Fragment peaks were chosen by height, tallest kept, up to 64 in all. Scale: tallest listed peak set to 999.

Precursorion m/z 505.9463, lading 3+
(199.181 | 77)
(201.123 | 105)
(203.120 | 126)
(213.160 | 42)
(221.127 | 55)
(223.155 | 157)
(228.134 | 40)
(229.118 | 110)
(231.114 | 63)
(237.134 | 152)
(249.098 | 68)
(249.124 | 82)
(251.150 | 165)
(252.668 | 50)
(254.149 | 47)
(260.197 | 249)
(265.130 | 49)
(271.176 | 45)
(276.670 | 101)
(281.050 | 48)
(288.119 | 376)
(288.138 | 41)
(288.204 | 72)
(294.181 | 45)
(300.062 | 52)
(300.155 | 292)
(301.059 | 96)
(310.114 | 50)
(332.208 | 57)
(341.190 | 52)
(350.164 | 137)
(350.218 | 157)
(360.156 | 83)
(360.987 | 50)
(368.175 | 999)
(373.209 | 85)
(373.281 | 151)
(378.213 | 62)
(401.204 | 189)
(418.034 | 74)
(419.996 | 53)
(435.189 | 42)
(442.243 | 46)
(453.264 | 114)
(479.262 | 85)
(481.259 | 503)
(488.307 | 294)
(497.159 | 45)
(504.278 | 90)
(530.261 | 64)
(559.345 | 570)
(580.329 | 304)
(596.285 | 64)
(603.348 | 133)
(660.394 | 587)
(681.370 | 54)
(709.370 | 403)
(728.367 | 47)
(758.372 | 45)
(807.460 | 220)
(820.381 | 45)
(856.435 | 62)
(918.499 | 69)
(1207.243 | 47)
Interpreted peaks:
201.123,int VE-CO
203.120,a2+
213.160,int IV
221.127,int FT-CO
223.155,int HI-CO
229.118,int VE
231.114,b2+
237.134,int VH
249.124,int FT
251.150,int HI
260.197,y2+
288.119,int TAD
300.155,int ADL
350.164,b3-H2O+
350.218,int VHI
368.175,b3+
373.281,y3+
401.204,int TADL
435.189,int FTAD
453.264,a4+
479.262,int HIVE
481.259,b4+
488.307,y4+
559.345,y5+
580.329,b5+
660.394,y6+
709.370,b6+
807.460,y7+
856.435,b7+
918.499,y8-H2O+
Top hit: MVHIVEFTADLIK (secure)
Precursor mass error: +0.3 ppm
Bonds covered: 10 of 12
From protein: DsrK protein (dsrK, Q8KAC0)
Taxon: Chlorobaculum tepidum
Observed mass: 1514.817 Da
Order not shown by the fragments: M1-V2, I12-K13

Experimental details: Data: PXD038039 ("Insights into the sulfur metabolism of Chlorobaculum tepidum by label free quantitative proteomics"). The analysed material came from Chlorobaculum tepidum TLS. Protein digestion was performed with trypsin. Fragmentation type: HCD.